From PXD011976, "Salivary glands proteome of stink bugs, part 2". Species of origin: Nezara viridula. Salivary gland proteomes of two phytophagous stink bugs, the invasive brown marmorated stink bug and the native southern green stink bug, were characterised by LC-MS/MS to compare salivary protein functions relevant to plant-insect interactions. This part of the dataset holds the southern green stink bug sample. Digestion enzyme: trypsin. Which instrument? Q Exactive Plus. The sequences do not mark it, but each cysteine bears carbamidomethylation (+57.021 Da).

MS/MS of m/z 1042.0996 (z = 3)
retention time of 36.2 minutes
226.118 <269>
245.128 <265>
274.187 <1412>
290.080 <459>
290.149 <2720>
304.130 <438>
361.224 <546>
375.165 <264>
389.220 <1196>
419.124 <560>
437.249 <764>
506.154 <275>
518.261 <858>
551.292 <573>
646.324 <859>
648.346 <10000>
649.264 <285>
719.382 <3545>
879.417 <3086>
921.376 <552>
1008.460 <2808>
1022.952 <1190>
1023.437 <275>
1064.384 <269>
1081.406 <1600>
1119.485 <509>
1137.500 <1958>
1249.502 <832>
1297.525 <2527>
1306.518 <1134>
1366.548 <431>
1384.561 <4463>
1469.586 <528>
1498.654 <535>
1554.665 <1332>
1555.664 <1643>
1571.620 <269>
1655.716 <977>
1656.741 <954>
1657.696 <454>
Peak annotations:
ion	m/z
y2	274.187
y3	437.249
y4	551.292
y5	648.346
y6	719.382
y7	879.417
y8	1008.460
y9	1137.500
y10	1297.525
y10++	649.264
y11	1384.561
y13	1554.665
y14	1655.716
b3	290.149
b4	389.220
b5	518.261
b6	646.324
b8	921.376
b9	1081.406
b11	1249.502
b12	1306.518
b13	1469.586
y9-H2O	1119.485
y11-H2O	1366.548
b9-NH3	1064.384
a4	361.224
internal PAG	226.118
internal CE	290.080
internal PNY	375.165
internal CEE	419.124
internal SCEE	506.154
y13 iso1	1555.664
Plausible peptides:
1) AAFVEQCDCPAGYTGLSCEECAPNYVR 0.99
Modifications: only the fixed ones; Formula: C130H194N36O46S4; Calculated mass: 3123.2831 Da; Precursor error: -2.0 ppm; Backbone bonds with an ion: 20 of 26; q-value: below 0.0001; From protein: Basement membrane-specific heparan sulfate proteoglycan core protein (NEZAVI_LOCUS5247, A0A9P0EID5); Position in protein: 1304-1330